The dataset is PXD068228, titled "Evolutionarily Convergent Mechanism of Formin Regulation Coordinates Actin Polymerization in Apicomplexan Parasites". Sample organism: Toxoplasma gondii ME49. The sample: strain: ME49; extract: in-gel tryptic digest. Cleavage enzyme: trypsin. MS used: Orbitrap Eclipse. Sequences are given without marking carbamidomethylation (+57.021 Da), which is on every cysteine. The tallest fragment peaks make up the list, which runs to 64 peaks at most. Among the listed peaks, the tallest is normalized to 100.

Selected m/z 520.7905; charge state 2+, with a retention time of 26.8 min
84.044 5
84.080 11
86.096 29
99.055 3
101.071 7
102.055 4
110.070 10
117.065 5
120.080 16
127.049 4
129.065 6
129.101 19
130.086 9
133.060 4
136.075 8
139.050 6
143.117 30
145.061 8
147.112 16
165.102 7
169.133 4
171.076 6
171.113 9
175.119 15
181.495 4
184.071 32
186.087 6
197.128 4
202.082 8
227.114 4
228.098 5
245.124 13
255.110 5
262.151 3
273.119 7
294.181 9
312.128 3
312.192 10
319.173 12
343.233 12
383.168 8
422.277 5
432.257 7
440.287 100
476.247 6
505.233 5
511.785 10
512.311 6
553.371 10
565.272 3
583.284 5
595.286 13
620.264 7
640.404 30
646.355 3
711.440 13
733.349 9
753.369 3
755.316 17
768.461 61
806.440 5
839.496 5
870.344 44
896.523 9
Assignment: GSGAGASLPPVK
Match confidence: secure
Mass error: +0.2 ppm
Share of listed intensity explained: 63%
Protein match: Corepressor complex CRC230 (CRC230, S8EVD3)
Residues: 1779-1790
Species: Toxoplasma gondii
Observed mass: 1039.566 Da
Residues whose order the peaks leave open: G1-S2, P10-V11
Marked peaks:
84.044 5 none
84.080 11 Imm-K-NH3
86.096 29 Imm-L/I
99.055 3 none
101.071 7 int(GA-CO)
102.055 4 none
110.070 10 none
117.065 5 a2
120.080 16 none
127.049 4 b2-H2O
129.065 6 int(GA)
129.101 19 y1-H2O
130.086 9 y1-NH3
133.060 4 none
136.075 8 none
139.050 6 none
143.117 30 none
145.061 8 b2
147.112 16 y1
165.102 7 none
169.133 4 int(PV-CO)
171.076 6 none
171.113 9 none
175.119 15 none
181.495 4 none
184.071 32 b3-H2O
186.087 6 int(GAG)
197.128 4 int(PV)
202.082 8 b3
227.114 4 none
228.098 5 none
245.124 13 a4
255.110 5 b4-H2O
262.151 3 none
273.119 7 b4
294.181 9 int(PPV)
312.128 3 b5-H2O
312.192 10 y6-NH3^2
319.173 12 none
343.233 12 y3
383.168 8 b6-H2O
422.277 5 y4-H2O
432.257 7 none
440.287 100 y4
476.247 6 none
505.233 5 none
511.785 10 prec-H2O^2
512.311 6 none
553.371 10 y5
565.272 3 none
583.284 5 b8-H2O
595.286 13 none
620.264 7 none
640.404 30 y6
646.355 3 none
711.440 13 y7
733.349 9 none
753.369 3 none
755.316 17 none
768.461 61 y8
806.440 5 none
839.496 5 y9
870.344 44 none
896.523 9 y10